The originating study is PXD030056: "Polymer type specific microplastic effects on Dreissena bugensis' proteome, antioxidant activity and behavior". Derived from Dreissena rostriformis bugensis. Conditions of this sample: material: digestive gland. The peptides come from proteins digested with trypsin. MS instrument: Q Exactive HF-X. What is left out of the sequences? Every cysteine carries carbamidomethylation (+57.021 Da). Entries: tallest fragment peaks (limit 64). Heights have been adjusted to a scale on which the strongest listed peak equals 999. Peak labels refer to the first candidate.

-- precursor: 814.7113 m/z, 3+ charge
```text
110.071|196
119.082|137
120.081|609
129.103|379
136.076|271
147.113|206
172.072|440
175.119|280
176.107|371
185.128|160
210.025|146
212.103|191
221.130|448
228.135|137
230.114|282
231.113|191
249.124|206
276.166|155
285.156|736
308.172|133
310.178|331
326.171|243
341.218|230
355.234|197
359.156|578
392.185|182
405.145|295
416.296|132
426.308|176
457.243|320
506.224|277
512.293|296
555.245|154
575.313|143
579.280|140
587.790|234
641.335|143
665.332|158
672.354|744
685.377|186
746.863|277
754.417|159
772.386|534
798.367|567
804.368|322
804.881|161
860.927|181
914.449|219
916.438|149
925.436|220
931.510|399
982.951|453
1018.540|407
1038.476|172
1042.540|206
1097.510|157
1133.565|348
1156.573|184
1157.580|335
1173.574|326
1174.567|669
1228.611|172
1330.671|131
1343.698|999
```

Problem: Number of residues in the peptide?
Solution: Length: 20 residues.

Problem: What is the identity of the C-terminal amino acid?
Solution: Arginine, R.

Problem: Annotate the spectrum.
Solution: 110.07 imm(H), 120.08 imm(F), 136.08 imm(Y), 175.12 y1, 221.13 a2, 231.11 b2-H2O, 249.12 b2, 276.17 y2, 512.29 y4, 579.28 y9^2, 641.34 y5, 665.33 y11^2, 746.86 y12^2, 754.42 y6, 804.37 y13^2, 860.93 y14^2, 914.45 y7, 916.44 y15-H2O^2, 925.44 y15^2, 982.95 y16^2, 1038.48 y17-NH3^2, 1042.54 y8, 1097.51 y18^2, 1157.58 y9, 1228.61 y10

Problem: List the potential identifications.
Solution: FTTQDEIDYTADKCIEHVTR
Estimated confidence: 0.99

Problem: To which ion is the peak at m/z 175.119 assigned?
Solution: The peak at m/z 175.119 comes from y1, that is, the last residue (R), charge 1+.